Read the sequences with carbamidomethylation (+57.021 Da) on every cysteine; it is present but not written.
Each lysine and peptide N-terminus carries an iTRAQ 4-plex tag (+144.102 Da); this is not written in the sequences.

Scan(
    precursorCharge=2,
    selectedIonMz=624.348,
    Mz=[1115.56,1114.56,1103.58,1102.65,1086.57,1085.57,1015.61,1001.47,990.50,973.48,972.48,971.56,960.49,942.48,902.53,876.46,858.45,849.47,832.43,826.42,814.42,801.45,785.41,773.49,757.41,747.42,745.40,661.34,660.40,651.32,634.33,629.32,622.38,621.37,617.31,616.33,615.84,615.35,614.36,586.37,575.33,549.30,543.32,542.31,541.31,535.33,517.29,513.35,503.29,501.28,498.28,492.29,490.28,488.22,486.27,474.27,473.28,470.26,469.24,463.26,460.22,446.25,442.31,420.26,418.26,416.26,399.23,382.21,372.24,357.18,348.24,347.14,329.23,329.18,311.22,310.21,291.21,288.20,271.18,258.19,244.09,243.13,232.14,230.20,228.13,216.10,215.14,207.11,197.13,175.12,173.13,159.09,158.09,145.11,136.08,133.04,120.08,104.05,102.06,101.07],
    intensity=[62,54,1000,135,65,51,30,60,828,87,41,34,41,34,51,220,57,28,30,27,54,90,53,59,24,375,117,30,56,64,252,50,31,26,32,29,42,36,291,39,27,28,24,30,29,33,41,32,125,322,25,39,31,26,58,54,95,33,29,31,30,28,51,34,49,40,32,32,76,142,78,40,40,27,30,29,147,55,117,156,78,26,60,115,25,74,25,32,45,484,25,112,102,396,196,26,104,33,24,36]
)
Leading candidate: LNELMSQIR (99%)
Modified residues: only the fixed ones | Molecular formula: C50[13C]3H94N15[15N]O16S | Monoisotopic mass: 1246.6825 Da | Bond coverage: 8 of 8 | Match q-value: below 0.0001 | Protein: Nuclear pore complex protein Nup54 (Nup54, Q8BTS4) | Protein's organism: Mus musculus | Observed mass: 1246.681 Da | Order not fixed by the main ion series: none
What each peak is:
101.07  Q immonium
102.06  E immonium
104.05  M immonium
145.11  tag ion
158.09  y1-NH3
175.12  y1
215.14  EL-CO internal
216.10  SQ internal
230.20  a1
243.13  EL internal
244.09  NE internal
258.19  b1
271.18  y2-NH3
288.20  y2
329.18  SQI internal
347.14  MSQ internal
357.18  NEL internal
372.24  b2
399.23  y3-NH3
416.26  y3
460.22  LMSQ internal
473.28  a3
486.27  y4-NH3
488.22  NELM internal
501.28  b3
503.29  y4
586.37  a4
614.36  b4
615.84  parent-NH3++
616.33  y5-H2O
617.31  y5-NH3
634.33  y5
745.40  b5
747.42  y6
814.42  b6-H2O
832.43  b6
858.45  y7-H2O
876.46  y7
942.48  b7-H2O
960.49  b7
973.48  y8-NH3
990.50  y8

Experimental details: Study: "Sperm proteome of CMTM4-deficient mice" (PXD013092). Origin (species): Mus musculus. Experimental condition: material: sperm; itraq mix: Cmtm4 knockout and wild type. For digestion, trypsin was used. Mass spectrometer used: Q Exactive.